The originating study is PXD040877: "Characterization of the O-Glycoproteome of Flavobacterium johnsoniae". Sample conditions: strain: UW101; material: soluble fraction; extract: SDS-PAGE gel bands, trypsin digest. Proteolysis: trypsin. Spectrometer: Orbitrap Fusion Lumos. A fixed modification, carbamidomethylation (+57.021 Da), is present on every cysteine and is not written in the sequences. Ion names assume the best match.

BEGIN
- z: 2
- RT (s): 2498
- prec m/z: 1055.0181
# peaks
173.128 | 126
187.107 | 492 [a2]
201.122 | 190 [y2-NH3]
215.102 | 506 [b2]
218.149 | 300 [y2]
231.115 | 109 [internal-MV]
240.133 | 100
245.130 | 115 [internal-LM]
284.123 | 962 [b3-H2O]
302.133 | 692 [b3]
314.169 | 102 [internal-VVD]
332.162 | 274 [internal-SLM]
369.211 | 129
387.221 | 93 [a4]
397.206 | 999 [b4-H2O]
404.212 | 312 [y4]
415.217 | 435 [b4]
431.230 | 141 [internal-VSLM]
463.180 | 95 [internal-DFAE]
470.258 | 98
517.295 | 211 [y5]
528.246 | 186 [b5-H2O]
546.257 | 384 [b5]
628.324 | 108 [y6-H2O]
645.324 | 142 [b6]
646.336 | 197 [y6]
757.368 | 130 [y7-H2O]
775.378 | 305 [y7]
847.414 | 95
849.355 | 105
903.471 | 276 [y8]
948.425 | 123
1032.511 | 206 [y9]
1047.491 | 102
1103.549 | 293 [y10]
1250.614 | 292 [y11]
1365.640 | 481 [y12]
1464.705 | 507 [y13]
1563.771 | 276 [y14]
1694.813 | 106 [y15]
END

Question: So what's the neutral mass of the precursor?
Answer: Subtract 1.00728 from the m/z and multiply the result by 2: 2108.022 Da.

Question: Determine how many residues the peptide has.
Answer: Length: 19 residues.

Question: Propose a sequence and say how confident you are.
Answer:
1) DVSLMVVDFAEKEEIGEAK, confident, 99%